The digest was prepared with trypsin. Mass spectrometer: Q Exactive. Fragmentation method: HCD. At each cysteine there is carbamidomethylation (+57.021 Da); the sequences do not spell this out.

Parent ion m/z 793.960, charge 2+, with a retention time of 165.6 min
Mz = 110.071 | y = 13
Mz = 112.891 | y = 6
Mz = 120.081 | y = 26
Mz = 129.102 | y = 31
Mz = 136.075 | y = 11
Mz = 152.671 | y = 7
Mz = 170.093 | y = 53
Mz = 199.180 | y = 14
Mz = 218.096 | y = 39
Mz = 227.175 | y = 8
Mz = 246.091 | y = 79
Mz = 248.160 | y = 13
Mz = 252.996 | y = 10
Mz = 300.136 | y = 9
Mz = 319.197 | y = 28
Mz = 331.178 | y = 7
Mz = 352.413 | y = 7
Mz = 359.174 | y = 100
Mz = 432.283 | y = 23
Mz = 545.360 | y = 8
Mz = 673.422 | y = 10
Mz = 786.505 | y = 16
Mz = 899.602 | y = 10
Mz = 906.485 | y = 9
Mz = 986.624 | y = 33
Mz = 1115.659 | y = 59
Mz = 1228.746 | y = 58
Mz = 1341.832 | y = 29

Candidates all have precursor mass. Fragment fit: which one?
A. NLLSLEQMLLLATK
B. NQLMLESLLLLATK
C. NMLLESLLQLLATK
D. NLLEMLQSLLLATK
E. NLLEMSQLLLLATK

C = NMLLESLLQLLATK. Series b and y, matched ions: 4 for A, 4 for B, 12 for C, 5 for D and 6 for E.

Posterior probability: 99%
Ions assigned:
  248.160 y2
  319.197 y3
  432.283 y4
  545.360 y5
  673.422 y6
  786.505 y7
  986.624 y9
  1115.659 y10
  1228.746 y11
  1341.832 y12
  246.091 b2
  359.174 b3
  129.102 y1-H2O
  218.096 a2
  331.178 a3
  199.180 int LL-CO
  227.175 int LL